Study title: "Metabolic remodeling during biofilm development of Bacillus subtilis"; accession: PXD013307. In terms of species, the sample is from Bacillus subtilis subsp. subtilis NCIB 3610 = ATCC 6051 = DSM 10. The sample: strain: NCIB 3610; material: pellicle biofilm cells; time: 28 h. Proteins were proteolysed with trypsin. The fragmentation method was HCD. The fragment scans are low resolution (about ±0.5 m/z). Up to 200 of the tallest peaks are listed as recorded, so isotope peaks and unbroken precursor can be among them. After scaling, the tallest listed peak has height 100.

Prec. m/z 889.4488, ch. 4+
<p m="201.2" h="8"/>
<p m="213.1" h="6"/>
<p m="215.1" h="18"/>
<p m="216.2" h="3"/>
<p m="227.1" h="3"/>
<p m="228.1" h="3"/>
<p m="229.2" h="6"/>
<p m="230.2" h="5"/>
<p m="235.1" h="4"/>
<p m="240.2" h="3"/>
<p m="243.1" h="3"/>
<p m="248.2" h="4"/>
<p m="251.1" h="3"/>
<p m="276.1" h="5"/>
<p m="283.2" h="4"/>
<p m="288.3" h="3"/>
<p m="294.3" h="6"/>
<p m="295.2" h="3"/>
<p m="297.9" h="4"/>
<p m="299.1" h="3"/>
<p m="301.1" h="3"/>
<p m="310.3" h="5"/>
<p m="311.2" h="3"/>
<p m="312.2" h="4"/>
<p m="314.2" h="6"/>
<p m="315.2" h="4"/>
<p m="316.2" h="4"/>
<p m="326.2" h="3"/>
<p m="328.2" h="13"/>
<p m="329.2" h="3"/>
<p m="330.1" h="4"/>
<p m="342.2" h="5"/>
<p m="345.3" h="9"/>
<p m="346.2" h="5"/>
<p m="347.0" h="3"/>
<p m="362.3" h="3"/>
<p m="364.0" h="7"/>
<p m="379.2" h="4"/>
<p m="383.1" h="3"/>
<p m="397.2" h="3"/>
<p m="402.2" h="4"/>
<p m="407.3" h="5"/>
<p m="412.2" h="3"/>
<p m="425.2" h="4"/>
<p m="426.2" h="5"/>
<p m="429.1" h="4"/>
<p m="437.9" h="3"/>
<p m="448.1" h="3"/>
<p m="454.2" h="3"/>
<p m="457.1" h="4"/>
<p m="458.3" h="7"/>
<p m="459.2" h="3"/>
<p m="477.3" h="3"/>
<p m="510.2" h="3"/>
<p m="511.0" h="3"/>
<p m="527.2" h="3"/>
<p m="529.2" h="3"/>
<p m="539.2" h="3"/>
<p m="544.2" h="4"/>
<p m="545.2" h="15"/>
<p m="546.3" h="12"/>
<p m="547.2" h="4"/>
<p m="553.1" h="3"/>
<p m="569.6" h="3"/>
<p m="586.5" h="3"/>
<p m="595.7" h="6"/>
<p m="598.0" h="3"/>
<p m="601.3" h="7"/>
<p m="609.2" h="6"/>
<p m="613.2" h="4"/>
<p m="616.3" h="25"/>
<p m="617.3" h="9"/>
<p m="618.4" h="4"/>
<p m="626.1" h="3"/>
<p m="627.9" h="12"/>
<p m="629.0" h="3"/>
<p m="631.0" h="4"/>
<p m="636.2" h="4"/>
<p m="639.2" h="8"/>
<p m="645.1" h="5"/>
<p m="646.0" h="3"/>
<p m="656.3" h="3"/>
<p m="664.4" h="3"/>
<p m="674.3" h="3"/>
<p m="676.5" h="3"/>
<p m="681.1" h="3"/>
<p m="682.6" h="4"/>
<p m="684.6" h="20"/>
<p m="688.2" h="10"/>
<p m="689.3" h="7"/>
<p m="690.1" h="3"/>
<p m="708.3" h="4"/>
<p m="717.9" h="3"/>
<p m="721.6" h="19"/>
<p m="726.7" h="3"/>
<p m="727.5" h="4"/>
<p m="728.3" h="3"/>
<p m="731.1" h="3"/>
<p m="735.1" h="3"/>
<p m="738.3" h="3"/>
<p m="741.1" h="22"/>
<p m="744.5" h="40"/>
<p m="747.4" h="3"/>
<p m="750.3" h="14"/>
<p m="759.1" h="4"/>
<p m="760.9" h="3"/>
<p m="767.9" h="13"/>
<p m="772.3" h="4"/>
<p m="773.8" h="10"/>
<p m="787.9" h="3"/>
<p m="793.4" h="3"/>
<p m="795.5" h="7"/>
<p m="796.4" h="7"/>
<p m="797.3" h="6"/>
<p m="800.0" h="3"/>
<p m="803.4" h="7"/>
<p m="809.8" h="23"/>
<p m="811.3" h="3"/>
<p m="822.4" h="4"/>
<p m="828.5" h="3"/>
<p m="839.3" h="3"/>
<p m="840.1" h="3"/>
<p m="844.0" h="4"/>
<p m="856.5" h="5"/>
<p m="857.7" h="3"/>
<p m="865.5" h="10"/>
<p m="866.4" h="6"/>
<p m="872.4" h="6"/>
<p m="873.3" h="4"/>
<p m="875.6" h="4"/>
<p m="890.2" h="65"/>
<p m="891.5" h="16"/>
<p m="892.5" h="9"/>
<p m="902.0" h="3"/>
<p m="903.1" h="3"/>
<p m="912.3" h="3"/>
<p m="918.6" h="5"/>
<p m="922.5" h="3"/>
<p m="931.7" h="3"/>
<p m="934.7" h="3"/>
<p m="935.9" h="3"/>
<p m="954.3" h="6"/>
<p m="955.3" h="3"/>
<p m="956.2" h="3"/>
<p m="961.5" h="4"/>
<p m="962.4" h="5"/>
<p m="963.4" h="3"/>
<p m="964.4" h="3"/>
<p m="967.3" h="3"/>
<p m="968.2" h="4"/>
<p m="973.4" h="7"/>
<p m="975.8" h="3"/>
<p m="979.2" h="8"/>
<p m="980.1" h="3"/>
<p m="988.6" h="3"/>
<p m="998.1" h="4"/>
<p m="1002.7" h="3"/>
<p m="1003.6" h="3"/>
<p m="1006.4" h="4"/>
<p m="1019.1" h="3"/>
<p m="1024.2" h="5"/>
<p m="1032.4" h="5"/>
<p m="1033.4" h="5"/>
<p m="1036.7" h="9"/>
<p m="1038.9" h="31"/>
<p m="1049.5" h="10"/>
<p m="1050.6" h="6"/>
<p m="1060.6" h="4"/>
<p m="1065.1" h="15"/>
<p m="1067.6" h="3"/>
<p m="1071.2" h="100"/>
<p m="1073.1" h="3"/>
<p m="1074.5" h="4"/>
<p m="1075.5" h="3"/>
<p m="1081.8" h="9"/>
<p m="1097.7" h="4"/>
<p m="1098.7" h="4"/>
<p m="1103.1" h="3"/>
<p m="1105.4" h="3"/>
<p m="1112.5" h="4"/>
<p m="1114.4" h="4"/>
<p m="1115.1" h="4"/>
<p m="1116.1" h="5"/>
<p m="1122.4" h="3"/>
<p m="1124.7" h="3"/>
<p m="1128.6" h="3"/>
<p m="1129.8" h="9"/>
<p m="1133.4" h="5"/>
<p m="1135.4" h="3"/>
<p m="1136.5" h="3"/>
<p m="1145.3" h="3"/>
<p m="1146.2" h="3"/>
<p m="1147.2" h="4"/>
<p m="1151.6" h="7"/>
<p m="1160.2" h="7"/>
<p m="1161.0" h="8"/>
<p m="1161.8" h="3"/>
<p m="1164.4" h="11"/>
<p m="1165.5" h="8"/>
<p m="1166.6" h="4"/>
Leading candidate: LTMPPVISDTEDHYILHPSMIDSAFQASIGLR
Probability correct: 0.99
Other contenders: none
Modifications: none | Formula: C158H248N40O49S2 | Calculated mass: 3553.7585 Da | Error: +2.1 ppm | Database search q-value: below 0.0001 | Residues the ladder does not order: L1-T2, M3-L16, H17-D22, S23-A24, G30-R32
Marked peaks:
  215.1 b2
  328.2 b3-H2O or y3-NH3
  345.3 y3
  458.3 y4
  459.2 y4 isotope
  545.2 y5
  616.3 y6
  617.3 y6 isotope
  639.2 b6 or y12++
  744.5 y7
  865.5 y16++
  891.5 y8
  892.5 y8 isotope
  1049.5 y10
  1050.6 y10 isotope